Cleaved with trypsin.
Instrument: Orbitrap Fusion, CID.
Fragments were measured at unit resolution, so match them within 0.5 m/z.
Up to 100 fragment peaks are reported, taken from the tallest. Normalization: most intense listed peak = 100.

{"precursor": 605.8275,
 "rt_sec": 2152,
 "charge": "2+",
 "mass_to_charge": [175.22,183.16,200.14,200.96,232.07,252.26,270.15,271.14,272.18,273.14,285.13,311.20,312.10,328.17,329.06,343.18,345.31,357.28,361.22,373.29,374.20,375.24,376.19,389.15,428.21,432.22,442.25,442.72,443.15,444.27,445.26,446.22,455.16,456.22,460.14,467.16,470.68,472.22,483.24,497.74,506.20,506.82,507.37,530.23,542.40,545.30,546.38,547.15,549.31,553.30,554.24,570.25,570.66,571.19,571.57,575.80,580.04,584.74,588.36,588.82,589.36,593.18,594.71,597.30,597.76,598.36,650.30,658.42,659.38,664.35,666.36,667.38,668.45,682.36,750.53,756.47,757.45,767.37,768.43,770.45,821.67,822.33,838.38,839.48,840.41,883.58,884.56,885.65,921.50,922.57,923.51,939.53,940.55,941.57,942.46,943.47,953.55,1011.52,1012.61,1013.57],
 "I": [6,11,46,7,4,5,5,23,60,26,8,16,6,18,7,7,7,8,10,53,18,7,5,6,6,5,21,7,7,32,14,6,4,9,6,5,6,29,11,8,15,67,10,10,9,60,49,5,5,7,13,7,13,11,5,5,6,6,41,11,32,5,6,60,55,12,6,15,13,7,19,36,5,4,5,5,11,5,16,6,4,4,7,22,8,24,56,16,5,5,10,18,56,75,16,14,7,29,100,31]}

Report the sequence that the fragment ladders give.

The precursor, m/z 605.8275 with charge state 2+, has neutral mass 1209.640 Da.

y series, read from the C-terminus, beginning at water plus a proton (19.018):
y1 175.22: +156.20 = R
y2 272.18: +96.96 = P
y3 373.29: +101.11 = T
y4 444.27: +70.98 = A
y5 545.30: +101.03 = T
y6 658.42: +113.12 = L/I
y8 883.58: +225.16 = possibly K/Q + P
y9 940.55: +56.97 = G
y10 1011.52: +70.97 = A
Interval from the last y ion to the full peptide (MH+): 199.13 = possibly A + K/Q

We read the b series from the N-terminus, starting from a proton (1.007):
b2 200.14: +199.13 = possibly A + K/Q
b3 271.14: +71.00 = A
b4 328.17: +57.03 = G
b6 553.30: +225.13 = possibly K/Q + P
b7 666.36: +113.06 = L/I
b8 767.37: +101.01 = T
b9 838.38: +71.01 = A
b10 939.53: +101.15 = T
Remaining mass between the last b ion and MH+ - H2O: 253.11 = possibly P + R

Putting the steps together: [gap 199.13]AG[gap 225.13]LTATPR. This is not a full sequence. I and L are not distinguished.

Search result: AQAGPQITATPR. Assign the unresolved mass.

Gap 199.13 -> AQ (199.096)
Gap 225.13 -> PQ (225.111)
Its calculated mass is 1209.647 Da, and the precursor gives 1209.640.

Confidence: 99%
Fragment matches: y1+ at 175.22; y2+ at 272.18; y3+ at 373.29; y4+ at 444.27; y5+ at 545.30; y6+ at 658.42; y8+ at 883.58; y8++ at 442.25; y9+ at 940.55; y10+ at 1011.52; y10++ at 506.20; b2+ at 200.14; b3+ at 271.14; b4+ at 328.17; b6+ at 553.30; b7+ at 666.36; b8+ at 767.37; b9+ at 838.38; b10+ at 939.53; y7-H2O+ at 768.43; y9-NH3+ at 923.51; b2-NH3+ at 183.16; b4-NH3+ at 311.20; b10-H2O+ at 921.50; precursor-H2O++ at 597.30; y3+ isotope at 374.20